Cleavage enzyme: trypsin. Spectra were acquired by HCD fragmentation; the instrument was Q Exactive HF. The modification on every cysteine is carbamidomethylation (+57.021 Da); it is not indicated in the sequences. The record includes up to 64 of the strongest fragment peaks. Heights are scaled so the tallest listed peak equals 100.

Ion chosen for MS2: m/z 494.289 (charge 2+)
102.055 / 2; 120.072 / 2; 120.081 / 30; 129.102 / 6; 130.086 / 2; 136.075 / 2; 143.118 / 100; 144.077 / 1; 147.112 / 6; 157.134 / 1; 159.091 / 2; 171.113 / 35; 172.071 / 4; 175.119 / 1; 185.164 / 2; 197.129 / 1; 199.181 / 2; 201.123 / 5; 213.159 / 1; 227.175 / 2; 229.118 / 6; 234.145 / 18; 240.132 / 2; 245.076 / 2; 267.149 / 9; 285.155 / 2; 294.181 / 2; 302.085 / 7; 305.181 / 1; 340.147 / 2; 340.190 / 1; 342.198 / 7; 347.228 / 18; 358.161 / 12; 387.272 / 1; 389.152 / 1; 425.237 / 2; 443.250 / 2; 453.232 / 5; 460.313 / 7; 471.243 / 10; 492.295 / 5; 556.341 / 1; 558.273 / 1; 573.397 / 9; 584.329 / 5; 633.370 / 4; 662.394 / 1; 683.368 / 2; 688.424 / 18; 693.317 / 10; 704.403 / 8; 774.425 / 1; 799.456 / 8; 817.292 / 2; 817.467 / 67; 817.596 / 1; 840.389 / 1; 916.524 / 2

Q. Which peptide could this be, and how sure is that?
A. AVEDLLLSK (prob. 0.99)

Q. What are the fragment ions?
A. Imm-E at 102.055, y1-H2O at 129.102, y1-NH3 at 130.086, a2 at 143.118, y1 at 147.112, b2 at 171.113, int LL-CO at 199.181, int LS at 201.123, int LL at 227.175, int VE at 229.118, y2 at 234.145, int ED at 245.076, y3 at 347.228, int EDL at 358.161, y4 at 460.313, int EDLL at 471.243, y5 at 573.397, y6 at 688.424, y7-H2O at 799.456, y7 at 817.467